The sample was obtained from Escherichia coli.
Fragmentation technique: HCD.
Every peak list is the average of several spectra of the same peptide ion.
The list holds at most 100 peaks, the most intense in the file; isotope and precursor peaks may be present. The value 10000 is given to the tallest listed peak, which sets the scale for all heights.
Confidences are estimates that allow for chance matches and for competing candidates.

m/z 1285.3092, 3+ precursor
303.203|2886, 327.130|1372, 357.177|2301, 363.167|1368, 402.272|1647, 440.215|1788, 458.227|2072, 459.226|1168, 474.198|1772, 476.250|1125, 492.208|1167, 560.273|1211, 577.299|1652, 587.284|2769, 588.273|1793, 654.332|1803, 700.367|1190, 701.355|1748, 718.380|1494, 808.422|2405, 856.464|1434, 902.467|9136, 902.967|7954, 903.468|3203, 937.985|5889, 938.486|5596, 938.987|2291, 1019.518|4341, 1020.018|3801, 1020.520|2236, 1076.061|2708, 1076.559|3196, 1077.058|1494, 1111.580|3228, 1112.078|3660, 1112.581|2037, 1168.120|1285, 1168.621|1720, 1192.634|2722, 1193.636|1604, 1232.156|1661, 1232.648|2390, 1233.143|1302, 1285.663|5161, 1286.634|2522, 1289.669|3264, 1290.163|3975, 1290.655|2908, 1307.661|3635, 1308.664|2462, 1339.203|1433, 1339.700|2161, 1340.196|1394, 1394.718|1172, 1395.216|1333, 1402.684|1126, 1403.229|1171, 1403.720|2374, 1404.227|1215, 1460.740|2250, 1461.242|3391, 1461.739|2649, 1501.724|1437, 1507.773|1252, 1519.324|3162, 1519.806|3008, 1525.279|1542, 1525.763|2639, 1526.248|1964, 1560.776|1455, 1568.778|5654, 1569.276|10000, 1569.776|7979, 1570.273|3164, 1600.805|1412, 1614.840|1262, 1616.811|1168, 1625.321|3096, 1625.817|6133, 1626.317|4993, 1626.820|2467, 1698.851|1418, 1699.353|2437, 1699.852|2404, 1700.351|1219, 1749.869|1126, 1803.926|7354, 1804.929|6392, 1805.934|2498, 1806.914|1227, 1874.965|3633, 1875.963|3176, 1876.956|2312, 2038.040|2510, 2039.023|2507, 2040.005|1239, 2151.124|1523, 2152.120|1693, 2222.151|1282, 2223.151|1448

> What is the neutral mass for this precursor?
Result 3852.906 Da; calc: (m/z − 1.00728) × 3.

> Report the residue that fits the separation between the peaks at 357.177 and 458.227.
Delta = 101.050; match: threonine (T) (residue mass 101.048).

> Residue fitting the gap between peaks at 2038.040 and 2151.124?
Taking the difference yields 113.084, in agreement with leucine or isoleucine (L/I), residue mass 113.084.

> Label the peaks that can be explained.
y3: 303.203
y4: 402.272
y7: 808.422
y10: 1192.634
y11: 1307.661
y11++: 654.332
y13: 1507.773
y16: 1803.926
y16++: 902.467
y17: 1874.965
y17++: 937.985
y18: 2038.040
y18++: 1019.518
y19: 2151.124
y19++: 1076.061
y20: 2222.151
y20++: 1111.580
y21++: 1168.120
y22++: 1232.156
y23++: 1289.669
y24++: 1339.203
y25++: 1403.229
y26++: 1460.740
y28++: 1568.778
y29++: 1625.321
y30++: 1698.851
b3: 357.177
b4: 458.227
b6: 718.380
y25-NH3++: 1394.718
y29-NH3++: 1616.811
b4-H2O: 440.215
b5-H2O: 587.284
b5-NH3: 588.273
b6-H2O: 700.367
b6-NH3: 701.355
int. NTF: 363.167
int. NTFL: 476.250
int. ENTF: 492.208
b4 13C: 459.226
y16++ 13C: 902.967
y16++ 13C2: 903.468
y17++ 13C: 938.486
y17++ 13C2: 938.987
y18++ 13C: 1020.018
y18++ 13C2: 1020.520
y19++ 13C: 1076.559
y19++ 13C2: 1077.058
y20++ 13C: 1112.078
y20++ 13C2: 1112.581
y21++ 13C: 1168.621
y10 13C: 1193.636
y22++ 13C: 1232.648
y22++ 13C2: 1233.143
y23++ 13C: 1290.163
y23++ 13C2: 1290.655
y11 13C: 1308.664
y24++ 13C: 1339.700
y24++ 13C2: 1340.196
y25-NH3++ 13C: 1395.216
y25++ 13C: 1403.720
y25++ 13C2: 1404.227
y26++ 13C: 1461.242
y26++ 13C2: 1461.739
y28++ 13C: 1569.276
y28++ 13C2: 1569.776
y28++ 13C3: 1570.273
y29++ 13C: 1625.817
y29++ 13C2: 1626.317
y29++ 13C3: 1626.820
y30++ 13C: 1699.353
y30++ 13C2: 1699.852
y30++ 13C3: 1700.351
y16 13C: 1804.929
y16 13C2: 1805.934
y16 13C3: 1806.914
y17 13C: 1875.963
y17 13C2: 1876.956
y18 13C: 2039.023
y18 13C2: 2040.005
y19 13C: 2152.120
y20 13C: 2223.151

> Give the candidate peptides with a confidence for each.
* IENTFLSEDQVDQLALYAPQATVN[+0.9840]RIDNYEVVGK | firm